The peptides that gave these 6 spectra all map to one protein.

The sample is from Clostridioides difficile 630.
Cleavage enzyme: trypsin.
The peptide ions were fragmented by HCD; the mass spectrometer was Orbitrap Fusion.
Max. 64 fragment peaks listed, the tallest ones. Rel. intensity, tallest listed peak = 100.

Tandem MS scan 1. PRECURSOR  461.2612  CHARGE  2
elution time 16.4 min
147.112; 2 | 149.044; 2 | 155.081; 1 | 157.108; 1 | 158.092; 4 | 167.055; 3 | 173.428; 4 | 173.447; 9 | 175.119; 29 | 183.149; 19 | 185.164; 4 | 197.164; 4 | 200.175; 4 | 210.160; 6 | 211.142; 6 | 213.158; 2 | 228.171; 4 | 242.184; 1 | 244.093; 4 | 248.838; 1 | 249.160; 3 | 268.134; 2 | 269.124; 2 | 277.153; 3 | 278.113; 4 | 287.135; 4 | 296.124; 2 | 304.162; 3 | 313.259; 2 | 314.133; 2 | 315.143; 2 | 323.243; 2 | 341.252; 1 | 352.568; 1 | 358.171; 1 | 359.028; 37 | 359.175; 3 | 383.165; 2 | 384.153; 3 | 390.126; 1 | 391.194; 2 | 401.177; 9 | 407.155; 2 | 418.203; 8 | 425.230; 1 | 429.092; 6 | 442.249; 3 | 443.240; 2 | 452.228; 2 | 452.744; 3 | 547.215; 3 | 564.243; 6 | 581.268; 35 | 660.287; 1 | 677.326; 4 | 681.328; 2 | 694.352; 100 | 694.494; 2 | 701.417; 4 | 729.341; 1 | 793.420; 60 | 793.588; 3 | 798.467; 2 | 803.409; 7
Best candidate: KVIYNER
Confidence: 0.99
Fragment ions: y(1)-18 (157.108), y(1)-17 (158.092), y(1) (175.119), VI-28 internal (185.164), a(2) (200.175), b(2)-18 (210.160), b(2)-17 (211.142), VI internal (213.158), b(2) (228.171), NE internal (244.093), IY-28 internal (249.160), IY internal (277.153), YN internal (278.113), y(2)-17 (287.135), y(2) (304.162), a(3) (313.259), b(3)-18 (323.243), b(3) (341.252), y(3)-17 (401.177), YNE internal (407.155), y(3) (418.203), p-17(2+) (452.744), y(4)-17 (564.243), y(4) (581.268), y(5)-17 (677.326), y(5) (694.352), y(6) (793.420)

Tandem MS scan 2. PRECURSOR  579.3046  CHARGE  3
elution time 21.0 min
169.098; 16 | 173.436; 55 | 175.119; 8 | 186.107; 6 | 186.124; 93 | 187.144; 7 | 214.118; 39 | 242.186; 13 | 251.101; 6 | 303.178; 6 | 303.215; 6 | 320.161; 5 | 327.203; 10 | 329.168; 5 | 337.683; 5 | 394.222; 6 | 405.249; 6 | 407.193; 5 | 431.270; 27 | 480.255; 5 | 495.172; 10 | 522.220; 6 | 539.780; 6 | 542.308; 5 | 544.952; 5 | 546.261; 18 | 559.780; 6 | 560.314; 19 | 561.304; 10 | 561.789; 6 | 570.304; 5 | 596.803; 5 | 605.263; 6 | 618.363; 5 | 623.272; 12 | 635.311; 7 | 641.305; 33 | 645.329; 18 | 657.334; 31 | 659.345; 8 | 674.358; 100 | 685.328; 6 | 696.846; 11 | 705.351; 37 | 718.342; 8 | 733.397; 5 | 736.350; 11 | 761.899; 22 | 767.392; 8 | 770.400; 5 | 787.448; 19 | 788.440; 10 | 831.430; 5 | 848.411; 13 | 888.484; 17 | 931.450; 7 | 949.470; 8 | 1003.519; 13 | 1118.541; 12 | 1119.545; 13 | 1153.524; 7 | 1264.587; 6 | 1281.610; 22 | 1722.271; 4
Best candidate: NVLKYDDTINEQRK
Confidence: 0.99
Fragment ions: a(2) (186.124), b(2) (214.118), LK internal (242.186), y(2) (303.215), b(3) (327.203), y(5)-17(2+) (329.168), y(5)(2+) (337.683), y(6)(2+) (394.222), LKY internal (405.249), KYD internal (407.193), y(3) (431.270), YDDT internal (495.172), KYDD internal (522.220), y(4)-18 (542.308), y(9)(2+) (559.780), y(4) (560.314), b(5) (618.363), y(10)(2+) (641.305), y(5)-17 (657.334), y(5) (674.358), y(11)-17(2+) (696.846), y(11)(2+) (705.351), b(6) (733.397), y(12)(2+) (761.899), y(6) (787.448), b(7) (848.411), y(7) (888.484), b(8)-18 (931.450), b(8) (949.470), y(8) (1003.519), y(9) (1118.541), y(9) M+1 (1119.545), y(10)-17 (1264.587), y(10) (1281.610)

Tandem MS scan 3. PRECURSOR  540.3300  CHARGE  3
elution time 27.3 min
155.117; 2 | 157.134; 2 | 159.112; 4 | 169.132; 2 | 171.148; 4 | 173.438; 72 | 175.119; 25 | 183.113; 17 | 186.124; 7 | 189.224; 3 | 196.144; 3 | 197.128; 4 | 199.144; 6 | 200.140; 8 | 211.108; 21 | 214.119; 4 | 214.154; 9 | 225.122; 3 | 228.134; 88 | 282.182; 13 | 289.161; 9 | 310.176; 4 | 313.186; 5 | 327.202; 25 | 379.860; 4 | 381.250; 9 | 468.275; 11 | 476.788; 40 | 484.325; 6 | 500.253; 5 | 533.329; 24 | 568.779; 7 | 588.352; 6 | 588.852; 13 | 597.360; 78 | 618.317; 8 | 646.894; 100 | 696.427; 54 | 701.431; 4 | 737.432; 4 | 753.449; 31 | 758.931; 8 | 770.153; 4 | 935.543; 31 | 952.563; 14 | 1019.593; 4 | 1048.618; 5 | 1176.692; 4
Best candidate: LNVVQIPTNRPVIR
Confidence: 0.99
Fragment ions: PV-28 internal (169.132), VV-28 internal (171.148), y(1) (175.119), NV-28 internal (186.124), PV internal (197.128), VV internal (199.144), a(2) (200.140), b(2)-17 (211.108), NV internal (214.119), b(2) (228.134), b(3)-17 (310.176), NVV internal (313.186), b(3) (327.202), y(8)-17(2+) (468.275), y(8)(2+) (476.788), y(4) (484.325), y(9)(2+) (533.329), y(10)-18(2+) (588.352), y(10)-17(2+) (588.852), y(10)(2+) (597.360), y(11)(2+) (646.894), y(12)(2+) (696.427), y(13)(2+) (753.449), y(8)-17 (935.543), y(8) (952.563), y(9)-17 (1048.618), y(10)-17 (1176.692)

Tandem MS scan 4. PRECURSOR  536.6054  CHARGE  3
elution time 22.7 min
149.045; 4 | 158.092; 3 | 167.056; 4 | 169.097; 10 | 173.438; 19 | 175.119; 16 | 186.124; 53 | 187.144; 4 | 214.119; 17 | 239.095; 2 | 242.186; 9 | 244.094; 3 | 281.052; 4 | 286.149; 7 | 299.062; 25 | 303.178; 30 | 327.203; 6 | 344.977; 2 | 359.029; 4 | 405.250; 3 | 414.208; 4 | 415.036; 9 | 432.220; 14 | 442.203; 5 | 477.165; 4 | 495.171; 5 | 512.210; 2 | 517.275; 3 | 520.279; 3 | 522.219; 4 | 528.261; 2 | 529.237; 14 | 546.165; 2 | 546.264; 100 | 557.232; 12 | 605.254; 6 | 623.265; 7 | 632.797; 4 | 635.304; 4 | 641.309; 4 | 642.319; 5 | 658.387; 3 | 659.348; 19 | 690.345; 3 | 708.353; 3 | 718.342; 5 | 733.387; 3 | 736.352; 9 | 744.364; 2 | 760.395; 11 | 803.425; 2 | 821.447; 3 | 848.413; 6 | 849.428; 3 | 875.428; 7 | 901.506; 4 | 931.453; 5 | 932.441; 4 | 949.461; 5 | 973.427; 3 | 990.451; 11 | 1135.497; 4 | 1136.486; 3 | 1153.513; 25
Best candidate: NVLKYDDTINEQR
Confidence: 0.99
Fragment ions: y(1)-17 (158.092), y(1) (175.119), a(2) (186.124), b(2) (214.119), LK internal (242.186), NE internal (244.094), y(2)-17 (286.149), y(2) (303.178), b(3) (327.203), LKY internal (405.250), y(3)-18 (414.208), y(3) (432.220), YDDT internal (495.171), LKYD internal (520.279), KYDD internal (522.219), y(4)-17 (529.237), y(4) (546.264), y(10)-17(2+) (632.797), y(10)(2+) (641.309), y(5)-17 (642.319), y(5) (659.348), b(6) (733.387), y(6) (760.395), b(7) (848.413), y(7) (875.428), b(8)-18 (931.453), b(8)-17 (932.441), b(8) (949.461), y(8)-17 (973.427), y(8) (990.451), y(9)-18 (1135.497), y(9)-17 (1136.486), y(9) (1153.513)

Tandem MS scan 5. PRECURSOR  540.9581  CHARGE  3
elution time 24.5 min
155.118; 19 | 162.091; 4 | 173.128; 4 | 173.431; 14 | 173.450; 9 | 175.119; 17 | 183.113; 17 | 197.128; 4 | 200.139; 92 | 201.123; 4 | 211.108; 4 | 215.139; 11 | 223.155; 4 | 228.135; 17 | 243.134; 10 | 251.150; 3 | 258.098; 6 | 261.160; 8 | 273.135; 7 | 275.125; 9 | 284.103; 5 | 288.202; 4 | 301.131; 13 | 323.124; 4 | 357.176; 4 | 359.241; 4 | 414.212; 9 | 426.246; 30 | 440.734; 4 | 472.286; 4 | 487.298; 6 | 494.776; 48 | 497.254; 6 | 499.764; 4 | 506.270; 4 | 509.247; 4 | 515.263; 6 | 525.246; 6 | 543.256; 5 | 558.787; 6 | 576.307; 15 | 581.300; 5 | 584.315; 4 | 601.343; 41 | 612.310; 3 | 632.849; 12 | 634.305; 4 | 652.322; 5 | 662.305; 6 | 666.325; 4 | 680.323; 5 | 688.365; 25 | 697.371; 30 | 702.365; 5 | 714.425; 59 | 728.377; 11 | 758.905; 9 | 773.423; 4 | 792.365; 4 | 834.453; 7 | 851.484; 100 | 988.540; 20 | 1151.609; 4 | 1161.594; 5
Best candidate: NIELYHHINQALR
Confidence: 0.99
Fragment ions: y(1) (175.119), a(2) (200.139), b(2)-17 (211.108), IE-28 internal (215.139), HI-28 internal (223.155), b(2) (228.135), IE internal (243.134), HI internal (251.150), YH-28 internal (273.135), HH internal (275.125), y(2) (288.202), YH internal (301.131), b(3) (357.176), y(3) (359.241), LYH internal (414.212), y(7)(2+) (426.246), y(4) (487.298), y(8)(2+) (494.776), ELYH internal (543.256), b(9)-18(2+) (558.787), y(9)(2+) (576.307), y(5)-17 (584.315), y(5) (601.343), y(10)(2+) (632.849), y(11)-18(2+) (688.365), y(11)(2+) (697.371), y(6) (714.425), y(7)-17 (834.453), y(7) (851.484), y(8) (988.540), y(9) (1151.609)

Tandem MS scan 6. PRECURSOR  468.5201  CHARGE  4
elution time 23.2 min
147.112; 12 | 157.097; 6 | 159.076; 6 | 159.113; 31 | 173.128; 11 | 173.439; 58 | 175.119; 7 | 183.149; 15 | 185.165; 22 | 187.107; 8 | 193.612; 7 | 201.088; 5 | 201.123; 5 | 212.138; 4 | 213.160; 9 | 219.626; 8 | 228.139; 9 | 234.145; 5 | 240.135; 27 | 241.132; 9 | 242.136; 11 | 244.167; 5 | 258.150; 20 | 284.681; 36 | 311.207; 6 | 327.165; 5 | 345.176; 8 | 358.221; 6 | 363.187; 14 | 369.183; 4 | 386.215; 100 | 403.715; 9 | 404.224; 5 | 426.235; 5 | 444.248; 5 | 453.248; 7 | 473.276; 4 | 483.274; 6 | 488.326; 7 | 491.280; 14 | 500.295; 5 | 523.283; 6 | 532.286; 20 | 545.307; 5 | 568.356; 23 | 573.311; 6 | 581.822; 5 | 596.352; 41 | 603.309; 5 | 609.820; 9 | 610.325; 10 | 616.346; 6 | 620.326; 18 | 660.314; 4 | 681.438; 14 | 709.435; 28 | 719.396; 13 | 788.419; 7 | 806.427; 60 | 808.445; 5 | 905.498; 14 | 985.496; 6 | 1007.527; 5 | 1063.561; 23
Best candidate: TRQPILVGTVSVEKSEK
Confidence: 0.99
Fragment ions: y(1) (147.112), VG internal (157.097), GT internal (159.076), VS-28 internal (159.113), TV-28 internal (173.128), LV-28 internal (185.165), VS internal (187.107), b(3)(2+) (193.612), TV internal (201.123), LV internal (213.160), b(2)-17 (241.132), b(4)(2+) (242.136), y(3)-18 (345.176), a(3) (358.221), y(3) (363.187), b(3)-17 (369.183), b(3) (386.215), y(7)(2+) (403.715), y(8)-18(2+) (444.248), y(8)(2+) (453.248), y(4)-18 (473.276), b(4) (483.274), y(4) (491.280), y(10)-18(2+) (523.283), y(10)(2+) (532.286), a(5) (568.356), y(11)-17(2+) (573.311), y(11)(2+) (581.822), b(5) (596.352), y(5)-17 (603.309), y(5) (620.326), a(6) (681.438), b(6) (709.435), y(6) (719.396), y(7)-18 (788.419), y(7) (806.427), y(8) (905.498), y(10) (1063.561)

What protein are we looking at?
Protein translocase subunit SecA 2 (secA2, Q183M9).

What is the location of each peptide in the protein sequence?
NIELYHHINQALR (282-294), LNVVQIPTNRPVIR (386-399), TRQPILVGTVSVEKSEK (427-443), NVLKYDDTINEQR (601-613), NVLKYDDTINEQRK (601-614), KVIYNER (614-620).

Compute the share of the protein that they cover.
8% of the sequence (64 out of 781 residues).